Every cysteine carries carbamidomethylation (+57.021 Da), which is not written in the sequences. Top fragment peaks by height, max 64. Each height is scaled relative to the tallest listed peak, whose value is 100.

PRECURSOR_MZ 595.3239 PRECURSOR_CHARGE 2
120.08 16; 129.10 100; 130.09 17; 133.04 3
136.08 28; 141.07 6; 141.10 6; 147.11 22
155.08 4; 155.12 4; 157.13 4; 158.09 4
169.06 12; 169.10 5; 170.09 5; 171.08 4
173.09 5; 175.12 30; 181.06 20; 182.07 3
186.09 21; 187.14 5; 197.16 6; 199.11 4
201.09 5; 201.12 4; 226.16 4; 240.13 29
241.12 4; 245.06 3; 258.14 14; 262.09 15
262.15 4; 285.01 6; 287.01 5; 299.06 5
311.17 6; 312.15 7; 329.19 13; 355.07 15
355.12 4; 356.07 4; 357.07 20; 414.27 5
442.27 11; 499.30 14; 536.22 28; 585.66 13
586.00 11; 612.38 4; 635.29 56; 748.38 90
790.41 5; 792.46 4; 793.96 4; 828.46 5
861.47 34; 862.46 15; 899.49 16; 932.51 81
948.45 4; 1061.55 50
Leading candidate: KEAILVNCSR
Certainty: 99%
Other possibilities: nothing close
Modifications: only the fixed ones; Formula: C49H88N16O16S; Calculated monoisotopic mass: 1188.6285 Da; Mass error: +4.0 ppm; Matched intensity: 50%; Cleavages seen: 8 of 9; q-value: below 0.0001; Order not shown by the fragments: N7-C8
Marked peaks: 133.04 is immonium C(cam); 158.09 is y_1-NH3; 173.09 is internal EA-CO; 175.12 is y_1; 201.09 is internal EA; 240.13 is b_2-H2O; 241.12 is b_2-NH3; 258.14 is b_2; 262.15 is y_2; 311.17 is b_3-H2O; 312.15 is b_3-NH3; 329.19 is b_3; 414.27 is a_4; 442.27 is b_4; 536.22 is y_4; 635.29 is y_5; 748.38 is y_6; 861.47 is y_7; 932.51 is y_8; 1061.55 is y_9

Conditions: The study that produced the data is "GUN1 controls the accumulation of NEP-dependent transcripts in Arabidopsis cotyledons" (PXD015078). The sample was prepared from Arabidopsis thaliana. Experimental condition: strain: Col-0; genotype: wild type; material: seedlings (cotyledons); treatment: none (no lincomycin); time: 6 days after sowing; extract: soluble protein fraction. Peptides were produced with trypsin as the protease. Acquired on Q Exactive.